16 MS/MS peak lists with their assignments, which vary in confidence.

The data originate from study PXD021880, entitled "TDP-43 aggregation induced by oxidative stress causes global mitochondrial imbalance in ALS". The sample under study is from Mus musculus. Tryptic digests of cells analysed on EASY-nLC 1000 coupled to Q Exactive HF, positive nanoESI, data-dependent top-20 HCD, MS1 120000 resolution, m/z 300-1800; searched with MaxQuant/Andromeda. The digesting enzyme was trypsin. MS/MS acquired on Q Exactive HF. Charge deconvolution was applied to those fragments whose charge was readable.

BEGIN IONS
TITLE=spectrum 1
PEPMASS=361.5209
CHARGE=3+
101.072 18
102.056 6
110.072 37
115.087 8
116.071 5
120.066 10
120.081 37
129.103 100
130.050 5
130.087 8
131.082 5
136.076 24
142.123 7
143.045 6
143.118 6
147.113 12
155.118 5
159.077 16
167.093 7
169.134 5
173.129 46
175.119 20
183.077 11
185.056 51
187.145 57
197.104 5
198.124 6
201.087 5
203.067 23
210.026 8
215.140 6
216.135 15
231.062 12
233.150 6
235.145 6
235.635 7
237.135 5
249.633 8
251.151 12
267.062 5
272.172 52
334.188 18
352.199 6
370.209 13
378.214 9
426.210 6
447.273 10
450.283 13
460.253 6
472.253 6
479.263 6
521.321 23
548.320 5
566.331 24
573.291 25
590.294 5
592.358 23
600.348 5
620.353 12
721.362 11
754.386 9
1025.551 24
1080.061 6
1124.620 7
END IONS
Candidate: DDASKPVHLT 95%
Modifications: none
Mass error: +0.4 ppm
Explained intensity: 16%
Bond coverage: 6 of 9
Protein match: Large ribosomal subunit protein uL3 (Rpl3, P27659)
Organism: Mus musculus
Measured neutral mass: 1081.541 Da
Matched peaks: immonium H (110.072); y5 (566.331); a2 (203.067); y3 (370.209); b2 (231.062); y1 (120.066); y2-H2O (215.140); y1-H2O (102.056); y3-H2O (352.199); y2 (233.150); y4^2 (235.145); y5-H2O (548.320)

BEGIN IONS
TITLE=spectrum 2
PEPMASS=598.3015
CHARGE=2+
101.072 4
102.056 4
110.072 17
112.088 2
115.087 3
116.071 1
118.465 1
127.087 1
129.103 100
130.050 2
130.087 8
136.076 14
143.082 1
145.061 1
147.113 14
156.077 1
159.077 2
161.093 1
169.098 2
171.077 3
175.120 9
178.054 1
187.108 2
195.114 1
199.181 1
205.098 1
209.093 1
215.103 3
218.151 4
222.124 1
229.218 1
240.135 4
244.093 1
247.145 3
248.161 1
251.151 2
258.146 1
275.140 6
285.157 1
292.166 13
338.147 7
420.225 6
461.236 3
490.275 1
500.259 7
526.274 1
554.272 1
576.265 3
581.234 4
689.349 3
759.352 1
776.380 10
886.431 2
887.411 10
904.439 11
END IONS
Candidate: YKQSLDD[+57.0215]AAK 70%; or something unlisted 30%
Measured neutral mass: 1194.588 Da
Matched peaks: y1-H2O (129.103); immonium Y (136.076); y1 (147.113); b2 (292.166); y8 (904.439); y7 (776.380); y8-NH3 (887.411); y1-NH3 (130.087); b3 (420.225); b2-NH3 (275.140); immonium Q (101.072); y2 (218.151); y6 (689.349); y4 (461.236); y5 (576.265); y8-H2O (886.431); y7-NH3 (759.352)

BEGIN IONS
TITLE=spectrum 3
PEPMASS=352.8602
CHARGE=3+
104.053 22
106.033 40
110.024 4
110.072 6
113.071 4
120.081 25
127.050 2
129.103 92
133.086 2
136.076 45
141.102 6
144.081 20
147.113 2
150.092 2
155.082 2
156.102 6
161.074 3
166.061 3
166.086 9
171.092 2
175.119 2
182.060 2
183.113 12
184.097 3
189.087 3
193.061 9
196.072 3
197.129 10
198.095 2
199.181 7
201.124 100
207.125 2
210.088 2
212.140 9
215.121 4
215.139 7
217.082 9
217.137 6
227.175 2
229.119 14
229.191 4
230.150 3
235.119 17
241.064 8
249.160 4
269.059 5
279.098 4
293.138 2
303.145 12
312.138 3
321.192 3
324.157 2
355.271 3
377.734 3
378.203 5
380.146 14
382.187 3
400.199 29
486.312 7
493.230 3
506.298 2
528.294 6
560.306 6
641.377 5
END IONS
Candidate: NGMILKPHF 95%
Modifications: none
Mass error: +0.1 ppm
Explained intensity: 19%
Bond coverage: 6 of 8
Protein match: Large ribosomal subunit protein eL13 (Rpl13, P47963)
Organism: Mus musculus
Measured neutral mass: 1055.559 Da
Matched peaks: y3 (400.199); immonium F (120.081); immonium M (104.053); y2 (303.145); y1 (166.086); y4 (528.294); immonium H (110.072); y5 (641.377); y5^2 (321.192); y3-H2O (382.187); y6^2 (377.734)

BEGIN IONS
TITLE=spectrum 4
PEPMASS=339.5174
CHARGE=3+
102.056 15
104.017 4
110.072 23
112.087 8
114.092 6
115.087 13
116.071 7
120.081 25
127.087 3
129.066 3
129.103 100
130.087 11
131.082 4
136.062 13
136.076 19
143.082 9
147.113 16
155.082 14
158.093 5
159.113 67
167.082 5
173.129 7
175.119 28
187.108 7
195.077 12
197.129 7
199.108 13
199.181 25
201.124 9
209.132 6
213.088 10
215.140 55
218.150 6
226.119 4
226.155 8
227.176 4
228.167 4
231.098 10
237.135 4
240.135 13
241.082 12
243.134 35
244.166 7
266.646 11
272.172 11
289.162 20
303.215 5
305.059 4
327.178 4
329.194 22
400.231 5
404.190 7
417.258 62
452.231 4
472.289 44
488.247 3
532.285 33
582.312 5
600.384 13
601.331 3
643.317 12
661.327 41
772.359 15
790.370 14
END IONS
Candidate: ILEEN[+0.9840]NRK 99%
Modifications: deamidation on N5
Mass error: +0.5 ppm
Explained intensity: 39%
Bond coverage: 7 of 7
Protein match: Arginine and glutamate-rich protein 1 (Arglu1, Q3UL36)
Organism: Mus musculus
Measured neutral mass: 1015.530 Da
Matched peaks: y1-H2O (129.103); y3 (417.258); y5 (661.327); y4 (532.285); a2 (199.181); y1 (147.113); immonium E (102.056); y6-H2O (772.359); y6 (790.370); y5-H2O (643.317); y4^2 (266.646); y1-NH3 (130.087); immonium R-NH3 (112.087); y3^2 (209.132); y2 (303.215); y3-NH3 (400.231); y7^2 (452.231); b2 (227.176)

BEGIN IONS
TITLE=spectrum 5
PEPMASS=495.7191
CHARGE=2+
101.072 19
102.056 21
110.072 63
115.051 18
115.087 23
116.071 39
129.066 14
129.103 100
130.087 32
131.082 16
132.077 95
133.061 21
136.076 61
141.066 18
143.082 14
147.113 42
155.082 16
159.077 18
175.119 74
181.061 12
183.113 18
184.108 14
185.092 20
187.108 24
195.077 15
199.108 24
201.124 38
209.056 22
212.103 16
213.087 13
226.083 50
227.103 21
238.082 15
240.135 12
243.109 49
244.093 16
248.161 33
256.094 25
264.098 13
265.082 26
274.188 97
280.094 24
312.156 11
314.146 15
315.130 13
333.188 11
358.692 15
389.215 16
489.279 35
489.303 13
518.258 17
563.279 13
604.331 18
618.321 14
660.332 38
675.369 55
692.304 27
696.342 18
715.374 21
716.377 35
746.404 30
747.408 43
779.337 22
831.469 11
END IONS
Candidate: NPSC[+71.0371]EDVR 90%
Modifications: propionamide on C4
Mass error: +0.0 ppm
Explained intensity: 18%
Bond coverage: 6 of 7
Protein match: 7SK snRNA methylphosphate capping enzyme (Mepce, Q8K3A9)
Organism: Mus musculus
Measured neutral mass: 989.424 Da
Matched peaks: y2 (274.188); y1 (175.119); y5 (692.304); y6 (779.337); immonium E (102.056); y4 (518.258); b2 (212.103); y3 (389.215); b2-NH3 (195.077); a2 (184.108)

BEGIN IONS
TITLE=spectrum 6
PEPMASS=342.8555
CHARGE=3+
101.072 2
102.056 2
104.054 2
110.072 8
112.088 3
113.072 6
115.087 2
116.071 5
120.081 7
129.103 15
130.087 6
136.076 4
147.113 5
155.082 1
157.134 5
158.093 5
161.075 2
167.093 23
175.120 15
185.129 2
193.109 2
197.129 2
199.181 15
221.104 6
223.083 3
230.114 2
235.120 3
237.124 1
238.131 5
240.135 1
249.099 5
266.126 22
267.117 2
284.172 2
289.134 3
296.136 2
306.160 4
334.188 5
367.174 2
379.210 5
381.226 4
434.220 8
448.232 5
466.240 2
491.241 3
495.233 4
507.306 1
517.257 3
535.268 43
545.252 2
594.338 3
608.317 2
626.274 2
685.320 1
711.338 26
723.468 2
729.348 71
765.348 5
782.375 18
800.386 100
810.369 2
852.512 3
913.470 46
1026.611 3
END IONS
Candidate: IIAH[+57.0215]TQMR 90%
Modifications: carbamidomethylation on H4
Mass error: +0.6 ppm
Explained intensity: 75%
Bond coverage: 7 of 7
Protein match: Large ribosomal subunit protein uL3 (Rpl3, P27659)
Organism: Mus musculus
Measured neutral mass: 1025.545 Da
Matched peaks: y6 (800.386); y5 (729.348); y7 (913.470); y4 (535.268); y5-H2O (711.338); internal AH[+57.0215] (266.126); y6-H2O (782.375); a2 (199.181); y1 (175.120); immonium H (110.072); y3 (434.220); y7-H2O^2 (448.232); internal IAH[+57.0215] (379.210); internal IA-CO (157.134); y1-NH3 (158.093); internal AH[+57.0215]-CO (238.131); internal AH[+57.0215]TQ (495.233); y2 (306.160); y4-H2O (517.257); y2-NH3 (289.134); immonium R-NH3 (112.088); immonium Q (101.072); internal AH[+57.0215]T (367.174); internal H[+57.0215]T (296.136); internal IA (185.129); immonium M (104.054); internal TQ (230.114)

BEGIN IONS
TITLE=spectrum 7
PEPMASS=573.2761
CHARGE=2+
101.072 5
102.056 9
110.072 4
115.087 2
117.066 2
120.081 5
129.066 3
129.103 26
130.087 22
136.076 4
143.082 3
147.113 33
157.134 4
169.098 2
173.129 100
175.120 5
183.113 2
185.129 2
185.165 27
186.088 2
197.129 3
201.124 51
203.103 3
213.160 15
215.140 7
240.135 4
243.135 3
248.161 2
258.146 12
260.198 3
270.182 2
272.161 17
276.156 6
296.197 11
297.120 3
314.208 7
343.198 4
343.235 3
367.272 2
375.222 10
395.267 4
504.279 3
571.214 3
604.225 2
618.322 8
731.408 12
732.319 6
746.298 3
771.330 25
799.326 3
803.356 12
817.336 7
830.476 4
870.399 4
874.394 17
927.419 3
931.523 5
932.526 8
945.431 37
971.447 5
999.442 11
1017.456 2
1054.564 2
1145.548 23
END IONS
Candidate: SLAAAGYDVEK and a sodium ion in place of a proton (+21.982 Da), position not fixed by the fragments 90%
Protein match: Histone H1.1 (H1-1, P43275)
Organism: Mus musculus
Measured neutral mass: 1144.538 Da
Matched peaks: a2 (173.129); b2 (201.124); y9 (945.431); y1 (147.113); y1-H2O (129.103); b8 (771.330); prec (1145.548); y1-NH3 (130.087); b3 (272.161); y8 (874.394); y2-H2O (258.146); y7 (803.356); b10 (999.442); y3 (375.222); immonium E (102.056); y6 (732.319); y2 (276.156); a10 (971.447); internal AG-CO (101.072); immonium Y (136.076); b4 (343.198); b9 (870.399); internal LA-CO (157.134); internal AA (143.082); y9-H2O (927.419); internal AG (129.066); b2-H2O (183.113); internal LA (185.129); internal AA-CO (115.087)

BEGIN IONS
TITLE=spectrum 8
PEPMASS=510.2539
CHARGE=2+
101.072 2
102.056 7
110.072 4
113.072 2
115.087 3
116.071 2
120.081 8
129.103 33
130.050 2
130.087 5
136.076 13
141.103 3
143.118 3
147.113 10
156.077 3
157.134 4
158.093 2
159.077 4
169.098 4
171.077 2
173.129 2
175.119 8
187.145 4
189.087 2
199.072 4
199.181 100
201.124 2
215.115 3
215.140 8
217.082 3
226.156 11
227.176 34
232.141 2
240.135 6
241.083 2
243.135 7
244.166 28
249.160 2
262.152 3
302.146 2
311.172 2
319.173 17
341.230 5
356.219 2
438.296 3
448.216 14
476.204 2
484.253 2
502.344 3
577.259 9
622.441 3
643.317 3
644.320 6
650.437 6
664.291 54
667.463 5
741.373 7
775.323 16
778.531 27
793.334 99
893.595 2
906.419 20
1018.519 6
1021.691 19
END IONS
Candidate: LLESEE[+57.0215]SR 35%; or something unlisted 65%
Measured neutral mass: 1018.493 Da
Matched peaks: a2 (199.181); y6 (793.334); y5 (664.291); b2 (227.176); y7 (906.419); y6-H2O (775.323); y3 (448.216); y4 (577.259); y1 (175.119); internal LE-CO (215.140); immonium E (102.056); internal LE (243.135); internal ES-H2O (199.072); y2 (262.152); internal ES (217.082); b3 (356.219); y1-NH3 (158.093); internal ES-CO (189.087)

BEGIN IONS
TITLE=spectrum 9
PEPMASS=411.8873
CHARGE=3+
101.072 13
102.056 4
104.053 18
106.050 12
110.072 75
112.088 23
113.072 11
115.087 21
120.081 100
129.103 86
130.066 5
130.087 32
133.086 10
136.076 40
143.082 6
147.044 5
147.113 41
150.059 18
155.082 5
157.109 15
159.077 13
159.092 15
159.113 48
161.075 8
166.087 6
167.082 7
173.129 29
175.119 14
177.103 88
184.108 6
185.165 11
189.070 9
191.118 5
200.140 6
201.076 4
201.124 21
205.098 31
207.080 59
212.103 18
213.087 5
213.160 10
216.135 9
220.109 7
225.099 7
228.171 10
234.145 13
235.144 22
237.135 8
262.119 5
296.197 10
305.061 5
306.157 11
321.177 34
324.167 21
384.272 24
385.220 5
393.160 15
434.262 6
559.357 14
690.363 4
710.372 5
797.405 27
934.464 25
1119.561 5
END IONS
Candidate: LSVHSEFLSSK 99%
Modifications: none
Mass error: -0.0 ppm
Explained intensity: 43%
Bond coverage: 8 of 10
Protein match: Polynucleotide 5'-hydroxyl-kinase NOL9 (Nol9, Q3TZX8)
Organism: Mus musculus
Measured neutral mass: 1232.640 Da
Matched peaks: immonium F (120.081); y1-H2O (129.103); immonium H (110.072); y1 (147.113); y3 (321.177); y1-NH3 (130.087); a2 (173.129); y7 (797.405); y8 (934.464); b2 (201.124); internal SVH (324.167); y2 (234.145); internal SVH-H2O (306.157); y2-H2O (216.135); y4 (434.262); y6 (710.372); immonium E (102.056)

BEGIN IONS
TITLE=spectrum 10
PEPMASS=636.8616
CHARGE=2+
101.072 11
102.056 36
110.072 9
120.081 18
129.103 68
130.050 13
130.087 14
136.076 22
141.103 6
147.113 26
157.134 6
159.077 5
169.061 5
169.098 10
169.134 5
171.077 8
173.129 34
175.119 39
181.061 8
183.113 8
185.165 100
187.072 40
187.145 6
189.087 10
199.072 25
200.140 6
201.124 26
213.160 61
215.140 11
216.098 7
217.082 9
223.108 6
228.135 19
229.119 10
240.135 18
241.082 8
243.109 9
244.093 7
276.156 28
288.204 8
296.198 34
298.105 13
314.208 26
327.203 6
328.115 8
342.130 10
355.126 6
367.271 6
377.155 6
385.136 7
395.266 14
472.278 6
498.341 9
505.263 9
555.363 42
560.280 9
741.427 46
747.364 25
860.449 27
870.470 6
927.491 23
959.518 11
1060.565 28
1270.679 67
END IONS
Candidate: VLTVINQTQKE 99%
Modifications: none
Mass error: +0.1 ppm
Explained intensity: 36%
Bond coverage: 6 of 10
Protein match: Large ribosomal subunit protein uL29 (Rpl35, Q6ZWV7)
Organism: Mus musculus
Measured neutral mass: 1271.709 Da
Matched peaks: a2 (185.165); b2 (213.160); immonium E (102.056); b3-H2O (296.198); y9 (1060.565); y2 (276.156); y7 (860.449); b3 (314.208); y6 (747.364); b4-H2O (395.266); y1-H2O (130.050); immonium Q (101.072); y8 (959.518); y4 (505.263); internal VIN (327.203)

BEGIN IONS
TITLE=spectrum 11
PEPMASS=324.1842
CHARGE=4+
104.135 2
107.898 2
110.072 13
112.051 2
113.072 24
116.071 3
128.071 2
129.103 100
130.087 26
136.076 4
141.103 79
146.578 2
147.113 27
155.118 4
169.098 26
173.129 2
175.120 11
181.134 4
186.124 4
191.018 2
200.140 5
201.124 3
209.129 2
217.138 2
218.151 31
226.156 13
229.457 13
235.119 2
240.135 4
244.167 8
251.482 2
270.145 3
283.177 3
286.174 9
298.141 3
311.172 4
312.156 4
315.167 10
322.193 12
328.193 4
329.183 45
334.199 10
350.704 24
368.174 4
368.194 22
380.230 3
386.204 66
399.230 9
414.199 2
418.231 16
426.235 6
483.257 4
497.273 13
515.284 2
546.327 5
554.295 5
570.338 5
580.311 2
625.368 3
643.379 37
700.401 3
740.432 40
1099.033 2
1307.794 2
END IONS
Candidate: K[+57.0215]EAPAPPKAEAK 70%; or something unlisted 30%
Measured neutral mass: 1292.708 Da
Matched peaks: y1-H2O (129.103); internal AP-CO (141.103); b3 (386.204); y3-H2O (329.183); y7 (740.432); y6 (643.379); y2 (218.151); y1 (147.113); internal AP (169.098); y1-NH3 (130.087); b3-H2O (368.194); y4 (418.231); internal PKAEA (497.273); internal PK (226.156); y6^2 (322.193); b2 (315.167); internal PKAE (426.235); y5 (546.327); y2-H2O (200.140); b5 (554.295); internal APA (240.135); b4 (483.257); y2-NH3 (201.124); y6-H2O (625.368); b2-NH3 (298.141)

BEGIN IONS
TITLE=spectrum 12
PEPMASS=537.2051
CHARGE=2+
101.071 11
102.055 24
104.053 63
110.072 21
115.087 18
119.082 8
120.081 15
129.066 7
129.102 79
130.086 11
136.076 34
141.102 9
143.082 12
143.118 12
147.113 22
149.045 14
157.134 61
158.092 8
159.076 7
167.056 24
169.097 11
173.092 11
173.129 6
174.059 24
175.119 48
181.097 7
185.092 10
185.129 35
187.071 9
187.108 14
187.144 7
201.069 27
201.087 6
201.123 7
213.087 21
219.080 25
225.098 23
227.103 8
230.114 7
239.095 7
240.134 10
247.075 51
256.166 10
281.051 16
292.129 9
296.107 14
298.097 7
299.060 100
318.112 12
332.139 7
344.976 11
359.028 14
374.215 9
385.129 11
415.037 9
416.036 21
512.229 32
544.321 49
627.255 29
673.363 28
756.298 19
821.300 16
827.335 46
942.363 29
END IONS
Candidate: MDAEDYC[+71.0371]R 75%; or something unlisted 25%
Measured neutral mass: 1072.396 Da
Matched peaks: immonium M (104.053); b2 (247.075); y1 (175.119); y6 (827.335); immonium Y (136.076); y3 (512.229); y7 (942.363); y4 (627.255); a2 (219.080); immonium E (102.055); y5 (756.298); b3 (318.112); y1-NH3 (158.092); y2-NH3 (332.139)

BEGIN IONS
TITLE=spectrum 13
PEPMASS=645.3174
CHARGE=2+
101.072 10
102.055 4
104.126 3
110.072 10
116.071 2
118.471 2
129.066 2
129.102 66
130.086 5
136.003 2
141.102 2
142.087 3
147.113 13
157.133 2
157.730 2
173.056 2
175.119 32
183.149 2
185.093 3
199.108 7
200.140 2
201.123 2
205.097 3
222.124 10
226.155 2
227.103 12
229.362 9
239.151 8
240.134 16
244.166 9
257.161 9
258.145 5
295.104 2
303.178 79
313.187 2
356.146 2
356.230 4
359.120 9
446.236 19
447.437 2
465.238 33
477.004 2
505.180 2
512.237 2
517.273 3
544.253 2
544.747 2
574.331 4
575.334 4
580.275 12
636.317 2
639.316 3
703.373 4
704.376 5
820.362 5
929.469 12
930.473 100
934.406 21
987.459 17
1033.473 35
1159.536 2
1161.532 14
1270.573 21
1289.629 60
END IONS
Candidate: KQVNC[+57.0215]E[+14.0157]VDQR 80%; or KQVNC[+57.0215]EVD[+14.0157]QR 10%
Protein match: Acetyl-CoA carboxylase 1 (Acaca, Q5SWU9)
Organism: Mus musculus
Measured neutral mass: 1288.620 Da
Matched peaks, assuming the first: y2 (303.178); prec (1289.629); y8 (1033.473); y1 (175.119); y7 (934.406); b8 (987.459); b2-NH3 (240.134); y9 (1161.532); immonium Q (101.072); b2 (257.161); b2-H2O (239.151); y6 (820.362); b3 (356.230); y4 (517.273); prec-H2O^2 (636.317)

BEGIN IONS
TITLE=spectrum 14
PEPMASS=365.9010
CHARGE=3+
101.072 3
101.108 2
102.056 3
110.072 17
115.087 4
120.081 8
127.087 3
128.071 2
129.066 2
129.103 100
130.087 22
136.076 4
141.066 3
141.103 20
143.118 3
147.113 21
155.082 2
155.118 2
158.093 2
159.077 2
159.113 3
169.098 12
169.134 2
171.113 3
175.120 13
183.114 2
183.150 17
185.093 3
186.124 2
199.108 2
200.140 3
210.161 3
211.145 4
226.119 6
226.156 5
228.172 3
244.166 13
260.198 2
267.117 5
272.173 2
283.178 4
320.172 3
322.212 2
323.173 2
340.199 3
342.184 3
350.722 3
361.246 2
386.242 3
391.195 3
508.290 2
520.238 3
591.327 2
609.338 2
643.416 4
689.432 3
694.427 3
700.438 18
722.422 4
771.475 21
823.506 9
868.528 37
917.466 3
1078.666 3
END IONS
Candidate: KVPAGPK[+57.0215]TLK 75%; or something unlisted 25%
Measured neutral mass: 1094.681 Da
Matched peaks: y1-H2O (129.103); y8 (868.528); y1-NH3 (130.087); y1 (147.113); y7 (771.475); y6 (700.438); internal PAG (226.119); y5 (643.416); b2-NH3 (211.145); internal GPK[+57.0215] (340.199); b2 (228.172); y7^2 (386.242); y6^2 (350.722); b2-H2O (210.161); internal PAGPK[+57.0215] (508.290); internal PAGP (323.173); y2 (260.198); y5^2 (322.212); y3 (361.246); internal PAGPK[+57.0215]T (609.338); a1 (101.108)

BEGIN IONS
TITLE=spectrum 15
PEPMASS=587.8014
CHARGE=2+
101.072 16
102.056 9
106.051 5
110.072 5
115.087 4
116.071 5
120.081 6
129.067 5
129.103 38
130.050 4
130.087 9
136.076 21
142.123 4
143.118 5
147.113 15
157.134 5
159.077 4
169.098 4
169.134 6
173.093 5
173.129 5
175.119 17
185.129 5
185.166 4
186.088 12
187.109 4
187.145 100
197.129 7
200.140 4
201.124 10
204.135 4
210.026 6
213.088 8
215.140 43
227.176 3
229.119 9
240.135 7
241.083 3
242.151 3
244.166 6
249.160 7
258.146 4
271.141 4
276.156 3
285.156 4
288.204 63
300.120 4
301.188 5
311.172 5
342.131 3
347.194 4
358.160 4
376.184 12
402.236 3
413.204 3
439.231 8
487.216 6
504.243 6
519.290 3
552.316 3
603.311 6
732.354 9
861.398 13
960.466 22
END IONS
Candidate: TIVEEVQD[+57.0215]GK 90%
Modifications: carbamidomethylation on D8
Mass error: +0.4 ppm
Explained intensity: 53%
Bond coverage: 8 of 9
Measured neutral mass: 1173.588 Da
Matched peaks: a2 (187.145); b2 (215.140); y1-H2O (129.103); y8 (960.466); immonium Q (101.072); y1 (147.113); y7 (861.398); y3 (376.184); internal VE-CO (201.124); y6 (732.354); internal VE (229.119); y1-NH3 (130.087); immonium E (102.056); b2-H2O (197.129); y5 (603.311); y4 (504.243); y4-NH3 (487.216); y2 (204.135); internal VEE (358.160); y2-NH3 (187.109)

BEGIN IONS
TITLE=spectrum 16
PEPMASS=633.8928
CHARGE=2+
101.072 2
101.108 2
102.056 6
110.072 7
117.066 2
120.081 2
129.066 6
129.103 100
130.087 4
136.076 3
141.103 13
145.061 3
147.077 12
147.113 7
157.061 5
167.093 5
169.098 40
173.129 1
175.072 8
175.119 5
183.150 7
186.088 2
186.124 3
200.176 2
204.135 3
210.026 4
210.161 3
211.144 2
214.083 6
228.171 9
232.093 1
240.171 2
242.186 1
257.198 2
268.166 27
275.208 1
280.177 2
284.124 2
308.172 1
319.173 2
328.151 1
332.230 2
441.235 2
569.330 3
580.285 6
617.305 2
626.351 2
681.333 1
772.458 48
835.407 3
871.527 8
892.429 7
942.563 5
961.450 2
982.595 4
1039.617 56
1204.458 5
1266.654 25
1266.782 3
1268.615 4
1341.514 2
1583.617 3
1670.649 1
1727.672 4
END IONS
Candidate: KVPAVPE[+57.0215]TLKK 65%; or something unlisted 35%
Measured neutral mass: 1265.771 Da
Matched peaks: y1-H2O (129.103); y9 (1039.617); y6 (772.458); internal VPA (268.166); b2 (228.171); y7 (871.527); y1 (147.113); y8 (942.563); y1-NH3 (130.087); b2-H2O (210.161); prec (1266.782); a1 (101.108); internal PE[+57.0215]TLK (626.351); y2-H2O (257.198); a2 (200.176); b2-NH3 (211.144); y2 (275.208)